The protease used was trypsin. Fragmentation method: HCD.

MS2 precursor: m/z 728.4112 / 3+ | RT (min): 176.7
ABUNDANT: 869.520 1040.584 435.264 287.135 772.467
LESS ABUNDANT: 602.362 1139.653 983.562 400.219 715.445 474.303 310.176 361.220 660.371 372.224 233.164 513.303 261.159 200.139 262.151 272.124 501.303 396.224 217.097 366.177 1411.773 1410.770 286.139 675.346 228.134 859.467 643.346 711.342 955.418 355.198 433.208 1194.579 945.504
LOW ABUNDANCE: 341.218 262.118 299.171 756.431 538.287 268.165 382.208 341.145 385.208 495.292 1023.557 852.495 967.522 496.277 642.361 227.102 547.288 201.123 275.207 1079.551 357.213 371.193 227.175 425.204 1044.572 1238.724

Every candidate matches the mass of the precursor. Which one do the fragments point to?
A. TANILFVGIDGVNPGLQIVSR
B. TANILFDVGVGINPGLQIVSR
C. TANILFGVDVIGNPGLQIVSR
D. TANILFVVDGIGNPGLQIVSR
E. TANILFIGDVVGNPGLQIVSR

E = TANILFIGDVVGNPGLQIVSR. Matched b and y ions stand at 16 for A, 14 for B, 15 for C, 15 for D and 19 for E.

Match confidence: 0.99
Fragment ions:
int NI-CO	200.139
int IL	227.175
int NI	228.134
int LF-CO	233.164
int LF	261.159
y2	262.151
int PGL	268.165
int GDV	272.124
int IGD	286.139
b3	287.135
int ANI	299.171
int NIL	341.218
y3	361.220
int GDVV	371.193
a4	372.224
b4-H2O	382.208
int IGDV	385.208
int PGLQ	396.224
b4	400.219
int FIGD	433.208
y8++	435.264
y4	474.303
b5-H2O	495.292
b5-NH3	496.277
b5	513.303
y5	602.362
b6-H2O	642.361
b6-NH3	643.346
b6	660.371
y6	715.445
b7-NH3	756.431
y7	772.467
y8-NH3	852.495
y8	869.520
b9	945.504
y9	983.562
y10-NH3	1023.557
y10	1040.584
b10	1044.572
y11	1139.653
y12	1238.724
y14	1410.770
y14 isotope	1411.773